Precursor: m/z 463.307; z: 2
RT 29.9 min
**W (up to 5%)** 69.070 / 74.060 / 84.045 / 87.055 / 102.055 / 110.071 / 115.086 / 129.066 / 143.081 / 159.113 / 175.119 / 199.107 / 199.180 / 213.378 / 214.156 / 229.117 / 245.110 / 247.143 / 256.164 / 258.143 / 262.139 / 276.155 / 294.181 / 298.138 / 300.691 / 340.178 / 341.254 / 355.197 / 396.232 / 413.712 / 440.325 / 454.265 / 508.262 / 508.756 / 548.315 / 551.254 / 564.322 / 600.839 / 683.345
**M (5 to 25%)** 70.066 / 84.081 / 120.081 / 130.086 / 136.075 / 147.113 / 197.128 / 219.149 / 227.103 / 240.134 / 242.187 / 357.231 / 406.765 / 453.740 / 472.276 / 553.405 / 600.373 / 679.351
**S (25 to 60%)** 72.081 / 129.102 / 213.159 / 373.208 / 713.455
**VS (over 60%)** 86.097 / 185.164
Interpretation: LVIKVPEK [near certain]
PTMs: none; Calculated monoisotopic mass: 924.6008 Da; Explained intensity: 81%; Backbone bonds with an ion: 7 of 7; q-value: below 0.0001; Observed mass: 924.599 Da; Order taken from the database: none
Assignments: 86.097 (imm L/I), 185.164 (a2), 373.208 (y3), 129.102 (y1-H2O), 72.081 (imm V), 213.159 (b2), 713.455 (y6), 147.113 (y1), 84.081 (imm K-NH3), 130.086 (y1-NH3), 472.276 (y4), 70.066 (imm P), 600.373 (y5), 357.231 (y6++), 406.765 (y7++), 197.128 (internal VP), 242.187 (internal IK), 227.103 (internal PE), 553.405 (b5), 355.197 (y3-H2O), 199.107 (internal PE-CO), 341.254 (internal VIK), 454.265 (y4-H2O), 258.143 (y2-H2O), 102.055 (imm E), 84.045 (imm E-H2O), 276.155 (y2), 300.691 (y5++), 440.325 (internal VIKV)

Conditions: Sample from Maribacter sp. MAR_2009_72. Experimental condition: strain: MAR_2009_72 (DSM 29384); material: cells; medium: HaHa_100V with 0.3 g/L casamino acids; treatment: galactose; dose: 2 g/L; time: harvest at OD600 0.25. Enzymatic digestion was performed using trypsin. Run on Q Exactive HF, fragmented with HCD.